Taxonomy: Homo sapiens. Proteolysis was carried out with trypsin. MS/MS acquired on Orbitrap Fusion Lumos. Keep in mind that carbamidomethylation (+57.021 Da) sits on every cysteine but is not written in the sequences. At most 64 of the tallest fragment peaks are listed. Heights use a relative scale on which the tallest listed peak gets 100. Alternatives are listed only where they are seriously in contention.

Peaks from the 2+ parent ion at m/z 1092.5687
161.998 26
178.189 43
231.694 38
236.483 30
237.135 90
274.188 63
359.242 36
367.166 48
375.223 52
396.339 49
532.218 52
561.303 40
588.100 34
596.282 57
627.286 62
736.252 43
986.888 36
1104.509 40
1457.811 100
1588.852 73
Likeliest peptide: VHMEVMPLFAGYLPLPDVR, 60%; other, 40%
Neutral mass: 2183.123 Da
Matched peaks: y2 = 274.19 | y13 = 1457.81 | y14 = 1588.85 | b2 = 237.14 | b5 = 596.28